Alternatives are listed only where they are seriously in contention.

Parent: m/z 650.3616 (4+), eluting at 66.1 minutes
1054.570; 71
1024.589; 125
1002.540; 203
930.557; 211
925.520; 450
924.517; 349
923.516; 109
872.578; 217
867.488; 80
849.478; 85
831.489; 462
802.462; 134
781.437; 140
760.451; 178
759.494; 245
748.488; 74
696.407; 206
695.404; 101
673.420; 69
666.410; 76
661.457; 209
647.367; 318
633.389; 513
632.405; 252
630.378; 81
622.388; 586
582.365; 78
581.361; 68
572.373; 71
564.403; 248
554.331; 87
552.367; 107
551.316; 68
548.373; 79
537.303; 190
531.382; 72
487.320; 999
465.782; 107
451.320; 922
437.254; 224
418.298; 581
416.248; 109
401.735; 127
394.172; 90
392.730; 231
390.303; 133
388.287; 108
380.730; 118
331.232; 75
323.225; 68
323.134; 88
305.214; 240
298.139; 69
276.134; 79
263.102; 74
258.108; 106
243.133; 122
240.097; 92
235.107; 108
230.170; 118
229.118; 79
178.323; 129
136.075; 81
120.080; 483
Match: (tmtpro)-NLDLAVLELMQSSVDNTK(tmtpro)
Certainty: high, 99%
Could also be: none
Modified residues: a TMTpro tag on the N-terminus and a TMTpro tag on K18; Molecular formula: C100[13C]14H194N24[15N]4O37S; Intensity explained: 22%; Cleavages seen: 9 of 17; Protein: DNA-dependent protein kinase catalytic subunit (PRKDC, P78527); Position in protein: 1574-1591; Organism: Homo sapiens; Neutral mass: 2597.417 Da; Order taken from the database: N1-D3, L7-Q11, S12-V14
Peak annotations:
  451.320 y1+
  552.367 y2+
  666.410 y3+
  781.437 y4+
  1054.570 y7+
  647.367 b3+
  760.451 b4+
  831.489 b5+
  930.557 b6+
  305.214 whole tag

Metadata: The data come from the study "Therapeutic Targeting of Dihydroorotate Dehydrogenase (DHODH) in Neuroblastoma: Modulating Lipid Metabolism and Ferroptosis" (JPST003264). The sample originates from Homo sapiens. The study tests whether the multi-kinase inhibitor Regorafenib acts through DHODH inhibition in neuroblastoma. Proteomes of SK-N-BE(2)C cells treated with Regorafenib or DMSO were compared with DHODH shRNA knockdown and LacZ control cells, three biological replicates each. All samples were multiplexed in one TMTpro 18-plex set and fractionated. Conditions of this sample: strain: SK-N-BE(2)C; material: cells; medium: DMEM with 10% fetal bovine serum; mixed conditions: Regorafenib vs DMSO vehicle, DHODH shRNA knockdown vs LacZ control; fraction: fraction 7. The peptides come from proteins digested with trypsin. Spectra were recorded on Orbitrap Fusion Lumos using HCD fragmentation.